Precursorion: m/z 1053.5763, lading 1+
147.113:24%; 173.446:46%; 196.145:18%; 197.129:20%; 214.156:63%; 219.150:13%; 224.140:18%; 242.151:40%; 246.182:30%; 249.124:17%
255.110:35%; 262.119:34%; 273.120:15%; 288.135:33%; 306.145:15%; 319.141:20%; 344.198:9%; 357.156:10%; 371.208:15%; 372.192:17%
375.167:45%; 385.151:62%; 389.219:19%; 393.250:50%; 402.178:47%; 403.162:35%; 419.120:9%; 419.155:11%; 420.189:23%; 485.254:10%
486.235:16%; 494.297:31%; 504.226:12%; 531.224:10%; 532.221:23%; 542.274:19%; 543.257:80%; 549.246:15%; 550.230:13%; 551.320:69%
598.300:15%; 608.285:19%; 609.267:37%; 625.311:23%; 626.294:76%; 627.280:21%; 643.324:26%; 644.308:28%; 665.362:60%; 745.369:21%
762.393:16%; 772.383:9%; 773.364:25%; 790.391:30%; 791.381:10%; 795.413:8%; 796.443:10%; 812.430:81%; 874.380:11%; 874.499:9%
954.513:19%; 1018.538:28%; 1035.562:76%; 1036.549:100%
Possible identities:
  QIFNGTFVK (prob. 99%)
PTMs: none; Calculated monoisotopic mass: 1052.5655 Da; Matched intensity: 57%; Bond coverage: 7 of 8; Protein's organism: Homo sapiens; Measured neutral mass: 1052.569 Da; Residues whose order the peaks leave open: Q1-I2
Assigned peaks: 147.11 = y1+ | 246.18 = y2+ | 393.25 = y3+ | 494.30 = y4+ | 551.32 = y5+ | 665.36 = y6+ | 812.43 = y7+ | 242.15 = b2+ | 389.22 = b3+ | 485.25 = b4-H2O+ | 486.24 = b4-NH3+ | 542.27 = b5-H2O+ | 543.26 = b5-NH3+ | 643.32 = b6-H2O+ | 644.31 = b6-NH3+ | 790.39 = b7-H2O+ | 791.38 = b7-NH3+ | 214.16 = a2+ | 1035.56 = p-H2O+ | 1036.55 = p-NH3+ | 249.12 = internal-TF | 255.11 = internal-NGT-H2O | 262.12 = internal-FN | 273.12 = internal-NGT | 288.14 = internal-GTF-H2O | 306.15 = internal-GTF | 319.14 = internal-FNG | 420.19 = internal-FNGT

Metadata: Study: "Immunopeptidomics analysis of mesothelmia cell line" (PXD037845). Sample source (organism): Homo sapiens. There was no protease digestion in this experiment. The instrument used was Orbitrap Fusion.